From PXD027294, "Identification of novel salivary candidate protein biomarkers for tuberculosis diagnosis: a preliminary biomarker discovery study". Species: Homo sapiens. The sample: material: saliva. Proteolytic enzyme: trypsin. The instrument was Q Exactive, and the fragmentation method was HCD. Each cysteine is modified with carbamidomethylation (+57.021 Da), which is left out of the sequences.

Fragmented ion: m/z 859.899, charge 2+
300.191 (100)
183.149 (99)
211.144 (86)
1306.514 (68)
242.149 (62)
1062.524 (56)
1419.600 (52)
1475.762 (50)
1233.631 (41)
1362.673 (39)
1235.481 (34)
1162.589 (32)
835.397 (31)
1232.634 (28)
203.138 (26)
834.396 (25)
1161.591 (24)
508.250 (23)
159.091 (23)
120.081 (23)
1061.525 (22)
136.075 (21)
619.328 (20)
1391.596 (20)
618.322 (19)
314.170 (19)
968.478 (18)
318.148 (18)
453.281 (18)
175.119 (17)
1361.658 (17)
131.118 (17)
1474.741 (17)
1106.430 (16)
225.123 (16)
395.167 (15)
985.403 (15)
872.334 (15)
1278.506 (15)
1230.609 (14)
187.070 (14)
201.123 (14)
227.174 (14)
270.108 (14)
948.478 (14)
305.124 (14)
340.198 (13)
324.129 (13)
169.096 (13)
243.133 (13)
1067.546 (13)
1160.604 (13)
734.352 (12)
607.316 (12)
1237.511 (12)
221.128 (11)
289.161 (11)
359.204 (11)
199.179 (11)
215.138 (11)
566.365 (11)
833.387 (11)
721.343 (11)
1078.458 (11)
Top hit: GETFSCMVGHEALPLA (more likely than not)
Annotated peaks:
300.191 (100) y(3)
183.149 (99) ?
211.144 (86) ?
1306.514 (68) b(12)
242.149 (62) ?
1062.524 (56) ?
1419.600 (52) b(13)
1475.762 (50) ?
1233.631 (41) ?
1362.673 (39) ?
1235.481 (34) b(11)
1162.589 (32) ?
835.397 (31) ?
1232.634 (28) ?
203.138 (26) y(2)
834.396 (25) ?
1161.591 (24) ?
508.250 (23) ?
159.091 (23) ?
120.081 (23) F immonium
1061.525 (22) ?
136.075 (21) ?
619.328 (20) ?
1391.596 (20) a(13)
618.322 (19) ?
314.170 (19) EAL internal
968.478 (18) ?
318.148 (18) ?
453.281 (18) ?
175.119 (17) ?
1361.658 (17) ?
131.118 (17) ?
1474.741 (17) ?
1106.430 (16) b(10)
225.123 (16) ?
395.167 (15) GHEA internal
985.403 (15) ?
872.334 (15) ?
1278.506 (15) ?
1230.609 (14) ?
187.070 (14) b(2)
201.123 (14) ?
227.174 (14) ?
270.108 (14) b(3)-H2O
948.478 (14) ?
305.124 (14) ?
340.198 (13) ?
324.129 (13) GHE internal
169.096 (13) ?
243.133 (13) ?
1067.546 (13) ?
1160.604 (13) ?
734.352 (12) ?
607.316 (12) ?
1237.511 (12) ?
221.128 (11) ?
289.161 (11) ?
359.204 (11) ?
199.179 (11) ?
215.138 (11) ?
566.365 (11) ?
833.387 (11) ?
721.343 (11) ?
1078.458 (11) ?